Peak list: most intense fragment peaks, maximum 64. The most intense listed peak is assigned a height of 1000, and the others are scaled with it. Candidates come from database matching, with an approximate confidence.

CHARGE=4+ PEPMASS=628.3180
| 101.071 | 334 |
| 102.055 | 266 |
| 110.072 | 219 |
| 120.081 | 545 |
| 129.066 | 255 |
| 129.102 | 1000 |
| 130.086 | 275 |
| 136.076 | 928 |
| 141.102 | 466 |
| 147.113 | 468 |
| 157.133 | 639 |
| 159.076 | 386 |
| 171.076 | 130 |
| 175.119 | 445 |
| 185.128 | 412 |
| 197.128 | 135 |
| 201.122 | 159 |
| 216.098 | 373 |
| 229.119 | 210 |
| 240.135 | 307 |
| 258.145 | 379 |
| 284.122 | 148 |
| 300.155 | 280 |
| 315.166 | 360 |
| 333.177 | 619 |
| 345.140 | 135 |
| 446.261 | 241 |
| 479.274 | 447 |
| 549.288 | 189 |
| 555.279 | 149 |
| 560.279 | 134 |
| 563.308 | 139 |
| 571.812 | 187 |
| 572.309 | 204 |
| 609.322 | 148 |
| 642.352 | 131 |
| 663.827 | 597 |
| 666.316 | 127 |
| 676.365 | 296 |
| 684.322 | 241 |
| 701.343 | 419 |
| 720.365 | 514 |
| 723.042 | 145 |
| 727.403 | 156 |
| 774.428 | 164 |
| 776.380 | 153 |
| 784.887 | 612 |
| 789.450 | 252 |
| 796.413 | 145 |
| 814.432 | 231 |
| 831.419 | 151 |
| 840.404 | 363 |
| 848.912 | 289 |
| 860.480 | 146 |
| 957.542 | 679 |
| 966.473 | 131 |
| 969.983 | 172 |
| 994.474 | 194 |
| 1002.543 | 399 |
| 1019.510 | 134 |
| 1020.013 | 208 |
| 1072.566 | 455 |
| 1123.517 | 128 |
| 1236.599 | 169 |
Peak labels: 147.113 = y1 +K | 333.177 = y2 +E[+57.0215] | 446.261 = y3 +I | 609.322 = y4 +Y | 549.288 = y8++ | 663.827 = y10++ +ND | 720.365 = y11++ +L | 784.887 = y12++ +E | 848.912 = y13++ +Q | 969.983 = y15++ +EL | 1019.510 = y16++ +V | 216.098 = b2 +TN | 345.140 = b3 +E | 572.309 = b5 +KV | 701.343 = b6 +E | 814.432 = b7 +L | 129.102 = y1-H2O | 130.086 = y1-NH3 | 315.166 = y2-H2O | 776.380 = y6-H2O | 840.404 = y13-NH3++ | 555.279 = b5-NH3 | 684.322 = b6-NH3 | 796.413 = b7-H2O | 201.122 = int VE-CO | 229.119 = int VE | 240.135 = int EK-H2O | 258.145 = int EK | 300.155 = int IE[+57.0215] | 101.071 = imm Q | 102.055 = imm E | 120.081 = imm F | 136.076 = imm Y | 1020.013 = y16++ isotope
Likeliest peptide: TNEKVELQELNDRFANYIE[+57.0215]K, 90%
Mods: carbamidomethylation on E19 | Molecular formula: C109H172N30O38 | Monoisotopic mass: 2509.2449 Da | Explained intensity: 60% | Backbone bonds with an ion: 14 of 19 | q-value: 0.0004 | Species: Mus musculus

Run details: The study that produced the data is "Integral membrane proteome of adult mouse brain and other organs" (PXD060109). Organism(s): Mus musculus. Sample details: genotype: wild type; material: bladder; extract: integral membrane fraction (carbonate-extracted); time: adult. Proteolysis was carried out with trypsin.